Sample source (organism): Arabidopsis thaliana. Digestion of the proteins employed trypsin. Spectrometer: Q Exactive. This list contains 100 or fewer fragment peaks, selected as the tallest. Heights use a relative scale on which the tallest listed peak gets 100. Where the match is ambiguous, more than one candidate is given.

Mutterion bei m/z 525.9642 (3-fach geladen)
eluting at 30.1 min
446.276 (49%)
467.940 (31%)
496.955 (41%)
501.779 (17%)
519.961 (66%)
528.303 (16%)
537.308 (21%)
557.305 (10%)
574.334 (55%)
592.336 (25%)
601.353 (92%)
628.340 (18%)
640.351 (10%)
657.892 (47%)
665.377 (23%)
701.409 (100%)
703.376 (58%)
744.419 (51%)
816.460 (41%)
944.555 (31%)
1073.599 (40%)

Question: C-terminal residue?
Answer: Arginine [R].

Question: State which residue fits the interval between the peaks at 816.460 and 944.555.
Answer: The observed gap, 128.095, agrees with the residue mass of lysine (K), 128.095.

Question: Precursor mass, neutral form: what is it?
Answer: Computed: 1574.871 Da. Method: (m/z − 1.00728) × 3.

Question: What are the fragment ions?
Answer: y12++ at 701.409; y10++ at 601.353; precursor-H2O+++ at 519.961; y6+ at 703.376; y5+ at 574.334; y4+ at 446.276; y11++ at 657.892; y7+ at 816.460; y13+++ at 496.955; y9+ at 1073.599; y12+++ at 467.940; y8+ at 944.555; y9++ at 537.308; b9++ at 501.779; y9-H2O++ at 528.303; y5-NH3+ at 557.305

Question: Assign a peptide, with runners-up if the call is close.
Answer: SSSLKEKLEQTLGR
Reliability: confident
Also possible: none